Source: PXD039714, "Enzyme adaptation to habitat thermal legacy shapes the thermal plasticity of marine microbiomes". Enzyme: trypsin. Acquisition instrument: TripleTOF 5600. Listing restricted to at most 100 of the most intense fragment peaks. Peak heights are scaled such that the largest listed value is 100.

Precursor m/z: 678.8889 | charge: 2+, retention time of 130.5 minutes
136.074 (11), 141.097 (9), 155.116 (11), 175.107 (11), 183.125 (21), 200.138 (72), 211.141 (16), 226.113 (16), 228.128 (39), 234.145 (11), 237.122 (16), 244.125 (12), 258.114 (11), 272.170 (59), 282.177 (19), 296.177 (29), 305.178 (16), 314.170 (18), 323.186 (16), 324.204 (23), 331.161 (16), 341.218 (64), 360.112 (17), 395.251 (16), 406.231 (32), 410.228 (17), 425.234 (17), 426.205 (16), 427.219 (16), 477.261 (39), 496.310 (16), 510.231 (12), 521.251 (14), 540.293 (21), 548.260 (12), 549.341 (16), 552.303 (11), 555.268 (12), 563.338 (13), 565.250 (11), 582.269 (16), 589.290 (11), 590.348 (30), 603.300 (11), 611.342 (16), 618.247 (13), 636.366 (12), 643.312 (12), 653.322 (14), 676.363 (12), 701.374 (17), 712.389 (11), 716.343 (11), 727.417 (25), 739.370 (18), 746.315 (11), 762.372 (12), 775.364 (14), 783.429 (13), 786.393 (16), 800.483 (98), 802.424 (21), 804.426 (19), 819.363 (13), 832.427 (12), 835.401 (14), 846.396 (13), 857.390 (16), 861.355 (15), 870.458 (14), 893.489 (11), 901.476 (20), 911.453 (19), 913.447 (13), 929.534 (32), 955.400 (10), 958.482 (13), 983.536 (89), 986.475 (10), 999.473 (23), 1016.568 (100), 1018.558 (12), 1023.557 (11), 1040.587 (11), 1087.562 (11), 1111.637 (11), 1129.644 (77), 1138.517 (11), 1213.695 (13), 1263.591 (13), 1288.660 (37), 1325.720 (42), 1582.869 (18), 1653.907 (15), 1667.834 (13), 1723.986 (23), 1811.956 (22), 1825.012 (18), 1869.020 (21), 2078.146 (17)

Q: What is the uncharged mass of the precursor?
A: The neutral mass is 1355.763 Da, from (m/z − 1.00728) × 2.

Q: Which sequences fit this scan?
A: NLLSEPLLATASK
Probability correct: 99%
Next best: none found

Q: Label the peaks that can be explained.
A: y10 at 1016.568, y8 at 800.483, y11 at 1129.644, a2 at 200.138, b3 at 341.218, y5 at 477.261, y4 at 406.231, y9 at 929.534, y6 at 590.348, PLLAT internal at 496.310, ATAS internal at 331.161, y3 at 305.178, LSEP internal at 427.219, y2 at 234.145, y11-H2O at 1111.637

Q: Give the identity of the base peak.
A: The peak at m/z 1016.568 is the ion y10, which here means the last 10 residues (SEPLLATASK), charge 1+.

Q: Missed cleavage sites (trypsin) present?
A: There are none.